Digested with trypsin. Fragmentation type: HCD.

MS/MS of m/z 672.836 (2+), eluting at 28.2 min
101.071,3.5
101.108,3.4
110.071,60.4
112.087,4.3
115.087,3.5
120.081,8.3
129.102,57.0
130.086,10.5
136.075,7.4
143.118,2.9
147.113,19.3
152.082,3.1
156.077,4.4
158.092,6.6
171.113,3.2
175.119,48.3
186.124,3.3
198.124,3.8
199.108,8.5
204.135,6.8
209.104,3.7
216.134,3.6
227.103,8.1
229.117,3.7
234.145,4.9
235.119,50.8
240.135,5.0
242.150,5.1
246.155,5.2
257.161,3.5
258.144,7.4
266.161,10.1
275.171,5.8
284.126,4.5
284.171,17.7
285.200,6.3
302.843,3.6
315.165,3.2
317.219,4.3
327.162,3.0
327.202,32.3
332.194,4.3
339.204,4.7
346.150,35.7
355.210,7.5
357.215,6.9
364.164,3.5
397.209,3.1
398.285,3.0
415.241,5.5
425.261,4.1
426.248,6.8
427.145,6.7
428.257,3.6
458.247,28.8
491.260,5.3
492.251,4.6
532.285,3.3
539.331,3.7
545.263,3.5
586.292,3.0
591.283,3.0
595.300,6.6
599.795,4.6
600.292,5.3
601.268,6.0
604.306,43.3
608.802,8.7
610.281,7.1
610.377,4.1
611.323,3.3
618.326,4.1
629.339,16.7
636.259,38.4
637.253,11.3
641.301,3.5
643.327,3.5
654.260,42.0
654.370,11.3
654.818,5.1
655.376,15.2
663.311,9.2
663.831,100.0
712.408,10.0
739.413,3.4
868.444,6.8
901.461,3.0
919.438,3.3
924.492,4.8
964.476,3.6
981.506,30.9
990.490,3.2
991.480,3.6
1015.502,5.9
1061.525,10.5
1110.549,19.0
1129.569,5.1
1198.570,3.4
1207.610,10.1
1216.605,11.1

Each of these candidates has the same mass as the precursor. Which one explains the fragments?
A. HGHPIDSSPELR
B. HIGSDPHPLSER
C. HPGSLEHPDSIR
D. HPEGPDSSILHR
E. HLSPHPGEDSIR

HPEGPDSSILHR, candidate D. b and y ions matched in the spectrum: 3 for A, 3 for B, 6 for C, 11 for D and 3 for E.

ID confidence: 0.99
Peak identities: 110.071 [Imm-H], 112.087 [Imm-R-NH3], 158.092 [y1-NH3], 175.119 [y1], 199.108 [internal PE-CO], 227.103 [internal PE], 235.119 [b2], 284.126 [internal PEG], 346.150 [b3-H2O], 364.164 [b3], 425.261 [y3], 491.260 [y9(2+)], 595.300 [y11-H2O(2+)], 604.306 [y11(2+)], 663.831 [precursor-H2O(2+)], 712.408 [y6], 924.492 [y8], 964.476 [y9-NH3], 981.506 [y9], 1110.549 [y10], 1207.610 [y11]
Likely interfering peptide: KSNFEEALAAHK/2 at m/z 672.85, with 147.113 [y1], 216.134 [b2], 284.171 [y2], 355.210 [y3], 426.248 [y4], 539.331 [y5], 739.413 [y7], 990.490 [b9], 1061.525 [b10], 1129.569 [y10]